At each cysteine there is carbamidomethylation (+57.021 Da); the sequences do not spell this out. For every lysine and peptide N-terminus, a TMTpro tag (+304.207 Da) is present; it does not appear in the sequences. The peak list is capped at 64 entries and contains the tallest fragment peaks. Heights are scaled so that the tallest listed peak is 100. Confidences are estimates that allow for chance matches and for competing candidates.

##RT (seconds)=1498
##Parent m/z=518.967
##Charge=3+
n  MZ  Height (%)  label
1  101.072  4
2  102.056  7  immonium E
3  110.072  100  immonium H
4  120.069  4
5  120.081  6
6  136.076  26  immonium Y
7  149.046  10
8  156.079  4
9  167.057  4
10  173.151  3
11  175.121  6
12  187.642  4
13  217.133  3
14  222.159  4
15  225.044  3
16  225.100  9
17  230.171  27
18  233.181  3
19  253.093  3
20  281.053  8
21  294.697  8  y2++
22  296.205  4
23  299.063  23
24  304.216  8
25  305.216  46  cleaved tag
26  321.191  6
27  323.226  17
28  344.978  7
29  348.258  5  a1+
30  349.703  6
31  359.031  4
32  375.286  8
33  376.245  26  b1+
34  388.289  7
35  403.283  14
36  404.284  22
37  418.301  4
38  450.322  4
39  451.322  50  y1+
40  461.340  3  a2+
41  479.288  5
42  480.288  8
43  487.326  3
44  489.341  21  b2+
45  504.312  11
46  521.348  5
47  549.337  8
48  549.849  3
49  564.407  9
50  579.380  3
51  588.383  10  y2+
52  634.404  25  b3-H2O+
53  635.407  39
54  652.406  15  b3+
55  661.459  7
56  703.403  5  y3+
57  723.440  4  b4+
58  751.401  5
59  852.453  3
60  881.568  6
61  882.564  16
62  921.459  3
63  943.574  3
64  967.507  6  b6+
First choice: AIYAEDHK - secure
Mods: only the fixed ones
Formula: C58[13C]14H113N13[15N]4O20
Theoretical neutral mass: 1553.8699 Da
Intensity explained: 49%
Backbone bonds with an ion: 7 of 7
From protein: Vacuolar fusion protein MON1 homolog B (Mon1b, Q8BMQ8)
Protein's organism: Mus musculus
Precursor neutral mass: 1553.879 Da

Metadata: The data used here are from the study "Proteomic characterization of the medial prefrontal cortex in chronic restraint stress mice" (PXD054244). The specimen is from Mus musculus. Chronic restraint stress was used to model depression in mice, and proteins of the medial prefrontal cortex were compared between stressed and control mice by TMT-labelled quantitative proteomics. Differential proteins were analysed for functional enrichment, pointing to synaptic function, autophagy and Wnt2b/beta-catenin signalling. Experimental condition: material: medial prefrontal cortex. Digestion was done with trypsin. Instrument of acquisition: Orbitrap Fusion Lumos.